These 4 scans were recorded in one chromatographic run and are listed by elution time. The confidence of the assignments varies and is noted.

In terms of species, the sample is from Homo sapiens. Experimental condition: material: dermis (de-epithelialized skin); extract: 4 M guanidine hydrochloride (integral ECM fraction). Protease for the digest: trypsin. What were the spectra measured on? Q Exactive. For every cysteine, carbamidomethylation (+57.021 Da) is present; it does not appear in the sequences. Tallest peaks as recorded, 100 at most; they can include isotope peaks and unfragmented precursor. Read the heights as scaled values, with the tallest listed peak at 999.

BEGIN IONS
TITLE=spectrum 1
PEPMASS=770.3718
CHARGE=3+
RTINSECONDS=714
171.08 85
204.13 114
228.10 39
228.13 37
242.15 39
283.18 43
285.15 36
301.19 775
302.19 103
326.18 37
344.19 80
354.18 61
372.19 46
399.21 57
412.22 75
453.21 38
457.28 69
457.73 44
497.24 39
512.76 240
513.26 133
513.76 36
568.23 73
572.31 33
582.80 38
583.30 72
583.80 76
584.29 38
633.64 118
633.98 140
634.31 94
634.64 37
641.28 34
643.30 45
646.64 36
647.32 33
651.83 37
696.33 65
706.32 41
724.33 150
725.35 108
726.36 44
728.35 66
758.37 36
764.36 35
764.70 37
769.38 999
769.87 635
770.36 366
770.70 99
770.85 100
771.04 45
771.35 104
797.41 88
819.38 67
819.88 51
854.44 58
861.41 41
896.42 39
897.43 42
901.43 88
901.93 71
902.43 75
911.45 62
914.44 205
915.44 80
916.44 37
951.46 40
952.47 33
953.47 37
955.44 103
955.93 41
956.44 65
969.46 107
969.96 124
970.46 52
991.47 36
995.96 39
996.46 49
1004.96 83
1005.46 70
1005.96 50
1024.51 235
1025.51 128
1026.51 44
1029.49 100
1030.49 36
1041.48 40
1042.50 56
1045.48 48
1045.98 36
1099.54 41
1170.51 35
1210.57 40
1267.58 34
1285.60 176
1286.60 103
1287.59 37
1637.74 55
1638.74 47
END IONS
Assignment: no reliable match
Measured neutral mass: 2308.094 Da

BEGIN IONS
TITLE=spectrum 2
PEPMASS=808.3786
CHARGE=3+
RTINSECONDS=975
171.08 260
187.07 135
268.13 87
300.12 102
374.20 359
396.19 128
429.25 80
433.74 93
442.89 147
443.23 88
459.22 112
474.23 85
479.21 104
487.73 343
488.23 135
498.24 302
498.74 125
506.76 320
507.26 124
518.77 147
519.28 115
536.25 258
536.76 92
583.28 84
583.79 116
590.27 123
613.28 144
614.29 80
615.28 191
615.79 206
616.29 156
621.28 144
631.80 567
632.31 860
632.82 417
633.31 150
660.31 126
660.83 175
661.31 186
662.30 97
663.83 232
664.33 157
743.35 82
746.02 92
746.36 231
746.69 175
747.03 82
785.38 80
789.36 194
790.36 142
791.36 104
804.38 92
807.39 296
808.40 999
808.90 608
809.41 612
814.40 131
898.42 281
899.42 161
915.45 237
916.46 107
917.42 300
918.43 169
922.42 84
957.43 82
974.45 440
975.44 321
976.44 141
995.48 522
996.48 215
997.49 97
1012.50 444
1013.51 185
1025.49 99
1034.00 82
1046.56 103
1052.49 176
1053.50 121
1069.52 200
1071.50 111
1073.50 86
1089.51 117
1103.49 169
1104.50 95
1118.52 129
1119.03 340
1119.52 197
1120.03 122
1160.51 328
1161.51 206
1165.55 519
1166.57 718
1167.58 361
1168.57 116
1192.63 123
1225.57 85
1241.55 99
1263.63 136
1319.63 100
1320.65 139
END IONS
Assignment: GEP[Oxidation]GPQGHAGAQGPPGPP[Oxidation]GINGSP[Oxidation]GGK [75%]
Measured neutral mass: 2422.114 Da
Interpreted peaks:
m/z 171.08: internal P[Oxidation]G
m/z 187.07: b2
m/z 268.13: internal P[Oxidation]GP
m/z 300.12: b3
m/z 374.20: y4
m/z 396.19: internal P[Oxidation]GPQ
m/z 479.21: b11-H2O²⁺
m/z 498.24: y11-NH3²⁺
m/z 498.74: y11-NH3²⁺ iso1
m/z 506.76: y11²⁺
m/z 507.26: y11²⁺ iso1
m/z 583.79: y13²⁺
m/z 590.27: internal P[Oxidation]GPQGH
m/z 615.28: y7-NH3
m/z 632.31: y14²⁺
m/z 632.82: y14²⁺ iso1
m/z 660.83: y15²⁺
m/z 746.36: y25³⁺
m/z 746.69: y25³⁺ iso1
m/z 747.03: y25³⁺ iso2
m/z 785.38: y9-NH3
m/z 898.42: y10-NH3
m/z 899.42: y10-NH3 iso1
m/z 915.45: y10
m/z 916.46: y10 iso1
m/z 957.43: b11-H2O
m/z 995.48: y11-NH3
m/z 996.48: y11-NH3 iso1
m/z 1012.50: y11
m/z 1013.51: y11 iso1
m/z 1025.49: b23²⁺
m/z 1034.00: y23²⁺
m/z 1052.49: y12-NH3
m/z 1053.50: y12-NH3 iso1
m/z 1069.52: y12
m/z 1073.50: b24-NH3²⁺
m/z 1103.49: b12
m/z 1104.50: b12 iso1
m/z 1119.03: y25²⁺
m/z 1119.52: y25²⁺ iso1
m/z 1120.03: y25²⁺ iso2
m/z 1160.51: b13
m/z 1161.51: b13 iso1
m/z 1166.57: y13
m/z 1167.58: y13 iso1
m/z 1168.57: y13 iso2
m/z 1263.63: y14
m/z 1320.65: y15

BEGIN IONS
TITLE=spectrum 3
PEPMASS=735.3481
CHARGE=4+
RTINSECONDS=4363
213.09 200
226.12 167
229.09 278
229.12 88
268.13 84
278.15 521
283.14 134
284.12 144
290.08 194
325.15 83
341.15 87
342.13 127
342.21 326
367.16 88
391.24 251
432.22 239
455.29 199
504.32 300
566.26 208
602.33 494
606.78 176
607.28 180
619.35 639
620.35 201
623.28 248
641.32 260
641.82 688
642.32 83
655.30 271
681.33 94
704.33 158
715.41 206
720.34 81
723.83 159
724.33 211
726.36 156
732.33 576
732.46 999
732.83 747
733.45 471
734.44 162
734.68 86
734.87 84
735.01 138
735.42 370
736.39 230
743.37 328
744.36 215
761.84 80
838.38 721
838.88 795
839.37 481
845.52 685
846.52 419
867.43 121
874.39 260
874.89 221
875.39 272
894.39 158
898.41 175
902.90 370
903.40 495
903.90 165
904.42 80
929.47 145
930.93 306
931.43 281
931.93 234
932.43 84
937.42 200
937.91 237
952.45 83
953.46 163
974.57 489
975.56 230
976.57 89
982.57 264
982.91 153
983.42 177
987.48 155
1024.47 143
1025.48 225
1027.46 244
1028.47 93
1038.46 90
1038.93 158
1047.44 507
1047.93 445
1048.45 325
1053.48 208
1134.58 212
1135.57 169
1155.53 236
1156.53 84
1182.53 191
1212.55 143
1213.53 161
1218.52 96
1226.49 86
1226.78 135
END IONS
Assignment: GPEGPQGPP[Oxidation]GHQGPPGPDECEILDIIMK [90%]
Mass error: -0.1 ppm
Protein match: Collagen alpha-1(VI) chain (COL6A1, P12109)
Measured neutral mass: 2937.363 Da
Interpreted peaks:
m/z 213.09: internal PD
m/z 226.12: internal PQ
m/z 229.12: internal LD
m/z 268.13: internal GPP[Oxidation]
m/z 278.15: y2
m/z 283.14: internal GPQ
m/z 284.12: b3
m/z 290.08: internal EC
m/z 325.15: internal GPP[Oxidation]G
m/z 341.15: b4
m/z 342.13: internal PDE
m/z 367.16: internal PGPD
m/z 391.24: y3
m/z 455.29: internal ILDI
m/z 504.32: y4
m/z 566.26: b6
m/z 602.33: y5-NH3
m/z 606.78: b13²⁺
m/z 607.28: b13²⁺ iso1
m/z 619.35: y5
m/z 620.35: y5 iso1
m/z 623.28: b7
m/z 655.30: b14²⁺
m/z 681.33: y11-NH3²⁺
m/z 715.41: y6-NH3
m/z 720.34: b8
m/z 723.83: b16-NH3²⁺
m/z 724.33: b16-NH3²⁺ iso1
m/z 732.33: b16²⁺
m/z 732.83: b16²⁺ iso1
m/z 838.38: b18²⁺
m/z 838.88: b18²⁺ iso1
m/z 845.52: y7
m/z 846.52: y7 iso1
m/z 894.39: b19-NH3²⁺
m/z 902.90: b19²⁺
m/z 903.40: b19²⁺ iso1
m/z 903.90: b19²⁺ iso2
m/z 974.57: y8
m/z 975.56: y8 iso1
m/z 976.57: y8 iso2
m/z 1027.46: b11
m/z 1028.47: b11 iso1
m/z 1038.93: b21-NH3²⁺
m/z 1047.44: b21²⁺
m/z 1047.93: b21²⁺ iso1
m/z 1134.58: y9
m/z 1155.53: b12
m/z 1156.53: b12 iso1
m/z 1212.55: b13

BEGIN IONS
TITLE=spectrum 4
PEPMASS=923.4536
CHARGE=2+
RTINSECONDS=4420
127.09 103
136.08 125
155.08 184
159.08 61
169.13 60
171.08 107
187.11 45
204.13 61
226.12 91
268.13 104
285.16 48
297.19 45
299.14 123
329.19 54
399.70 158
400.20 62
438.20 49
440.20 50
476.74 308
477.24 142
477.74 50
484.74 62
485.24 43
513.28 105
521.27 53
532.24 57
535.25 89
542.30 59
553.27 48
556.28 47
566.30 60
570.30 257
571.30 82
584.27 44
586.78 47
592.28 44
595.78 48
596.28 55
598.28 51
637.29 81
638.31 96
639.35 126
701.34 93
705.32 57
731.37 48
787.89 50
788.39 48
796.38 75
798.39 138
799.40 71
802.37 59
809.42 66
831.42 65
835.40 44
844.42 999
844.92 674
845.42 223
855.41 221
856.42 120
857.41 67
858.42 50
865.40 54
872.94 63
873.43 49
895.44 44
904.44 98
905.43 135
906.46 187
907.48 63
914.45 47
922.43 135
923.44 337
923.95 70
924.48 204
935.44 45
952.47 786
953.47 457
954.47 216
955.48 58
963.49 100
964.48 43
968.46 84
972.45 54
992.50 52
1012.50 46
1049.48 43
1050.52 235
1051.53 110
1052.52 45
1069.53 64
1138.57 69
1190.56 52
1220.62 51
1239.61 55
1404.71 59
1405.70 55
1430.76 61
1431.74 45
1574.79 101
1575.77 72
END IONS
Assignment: TGP[Oxidation]P[Oxidation]GPSGISGPP[Oxidation]GPP[Oxidation]GPAGK [70%]
Measured neutral mass: 1844.893 Da
Interpreted peaks:
m/z 159.08: b2
m/z 187.11: y2-NH3
m/z 204.13: y2
m/z 226.12: internal GPA
m/z 268.13: internal P[Oxidation]GP
m/z 299.14: internal GPSG
m/z 438.20: internal P[Oxidation]GPP[Oxidation]G
m/z 535.25: internal PP[Oxidation]GPP[Oxidation]G
m/z 639.35: y7
m/z 731.37: y17²⁺
m/z 787.89: y18²⁺
m/z 788.39: y18²⁺ iso1
m/z 796.38: b9
m/z 809.42: y9
m/z 835.40: y19-H2O²⁺
m/z 844.42: y19²⁺
m/z 844.92: y19²⁺ iso1
m/z 845.42: y19²⁺ iso2
m/z 865.40: b10-H2O
m/z 872.94: y20²⁺
m/z 906.46: y10
m/z 907.48: y10 iso1
m/z 914.45: p-H2O²⁺
m/z 963.49: y11
m/z 1050.52: y12
m/z 1051.53: y12 iso1
m/z 1220.62: y14
m/z 1404.71: y16
m/z 1405.70: y16 iso1
m/z 1574.79: y18